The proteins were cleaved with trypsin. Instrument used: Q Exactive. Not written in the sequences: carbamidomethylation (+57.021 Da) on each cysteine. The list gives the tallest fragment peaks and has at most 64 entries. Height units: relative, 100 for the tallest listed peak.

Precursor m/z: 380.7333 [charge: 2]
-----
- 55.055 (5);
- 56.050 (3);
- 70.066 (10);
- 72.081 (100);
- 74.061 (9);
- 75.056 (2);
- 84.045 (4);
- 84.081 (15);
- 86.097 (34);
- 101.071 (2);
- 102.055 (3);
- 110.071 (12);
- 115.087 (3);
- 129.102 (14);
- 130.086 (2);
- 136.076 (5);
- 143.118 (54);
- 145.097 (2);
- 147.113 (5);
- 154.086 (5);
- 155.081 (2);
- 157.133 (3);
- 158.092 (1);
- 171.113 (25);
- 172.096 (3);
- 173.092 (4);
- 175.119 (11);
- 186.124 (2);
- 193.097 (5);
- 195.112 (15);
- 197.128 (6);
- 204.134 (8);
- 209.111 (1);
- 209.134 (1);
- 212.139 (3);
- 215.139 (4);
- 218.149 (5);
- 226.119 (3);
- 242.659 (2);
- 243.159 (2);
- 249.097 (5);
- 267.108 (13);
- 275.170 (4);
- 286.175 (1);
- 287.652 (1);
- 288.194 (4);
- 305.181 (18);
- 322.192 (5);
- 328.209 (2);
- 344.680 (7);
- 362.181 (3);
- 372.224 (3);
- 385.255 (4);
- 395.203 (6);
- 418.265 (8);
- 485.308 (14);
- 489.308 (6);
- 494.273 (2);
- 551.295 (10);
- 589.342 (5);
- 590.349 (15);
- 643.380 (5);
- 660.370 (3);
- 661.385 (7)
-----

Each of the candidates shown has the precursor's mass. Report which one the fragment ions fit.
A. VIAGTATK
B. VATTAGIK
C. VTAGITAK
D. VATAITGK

Candidate D. Count of matched b and y ions: 2 for A, 5 for B, 4 for C and 7 for D.

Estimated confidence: 99%
Annotation: 72.081 is immonium V | 74.061 is immonium T | 84.081 is immonium K-NH3 | 86.097 is immonium L/I | 129.102 is y(1)-H2O | 130.086 is y(1)-NH3 | 143.118 is a(2) | 145.097 is internal-AT-CO | 147.113 is y(1) | 155.081 is internal-AT-H2O | 171.113 is b(2) | 173.092 is internal-AT | 186.124 is y(2)-H2O | 197.128 is internal-IT-H2O | 204.134 is y(2) | 215.139 is internal-IT | 286.175 is internal-TAI | 305.181 is y(3) | 322.192 is y(7)-H2O 2+ | 418.265 is y(4) | 590.349 is y(6) | 643.380 is y(7)-H2O | 661.385 is y(7)